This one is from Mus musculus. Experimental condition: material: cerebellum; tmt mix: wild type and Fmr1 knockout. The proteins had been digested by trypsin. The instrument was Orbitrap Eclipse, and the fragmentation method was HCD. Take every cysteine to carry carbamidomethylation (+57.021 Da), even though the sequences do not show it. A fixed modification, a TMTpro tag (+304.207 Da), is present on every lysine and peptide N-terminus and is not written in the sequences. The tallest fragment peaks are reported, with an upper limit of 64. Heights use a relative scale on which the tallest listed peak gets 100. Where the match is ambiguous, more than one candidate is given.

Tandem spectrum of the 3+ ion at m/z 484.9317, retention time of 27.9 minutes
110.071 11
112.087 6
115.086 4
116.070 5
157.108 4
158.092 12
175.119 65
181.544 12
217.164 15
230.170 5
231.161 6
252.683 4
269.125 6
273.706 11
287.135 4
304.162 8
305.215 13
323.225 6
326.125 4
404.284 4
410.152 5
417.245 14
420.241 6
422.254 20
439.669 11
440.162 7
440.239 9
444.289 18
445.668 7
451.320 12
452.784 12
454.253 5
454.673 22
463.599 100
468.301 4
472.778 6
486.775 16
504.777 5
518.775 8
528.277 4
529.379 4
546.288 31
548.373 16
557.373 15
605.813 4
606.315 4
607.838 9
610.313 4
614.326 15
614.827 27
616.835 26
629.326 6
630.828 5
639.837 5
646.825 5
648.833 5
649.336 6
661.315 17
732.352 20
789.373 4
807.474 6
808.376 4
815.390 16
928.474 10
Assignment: RLM[Oxidation]ADELER (0.99)
Formula: C54[13C]7H106N16[15N]2O20S | Theoretical neutral mass: 1451.7727 Da | Precursor error: +0.4 ppm | Backbone bonds with an ion: 7 of 8 | Protein's organism: Mus musculus
Assigned peaks:
175.119: y(1)
304.162: y(2)
417.245: y(3)
546.288: y(4)
661.315: y(5)
732.352: y(6)
231.161: b(1)^2+
454.253: b(5)^2+
518.775: b(6)^2+
639.837: b(8)^2+
157.108: y(1)-H2O
158.092: y(1)-NH3
287.135: y(2)-NH3
528.277: y(4)-H2O
815.390: y(7)-CH4SO
928.474: y(8)-CH4SO
557.373: b(2)-NH3
630.828: b(8)-H2O^2+
463.599: prec-CH4SO^3+
112.087: imm. R-NH3
305.215: cleaved tag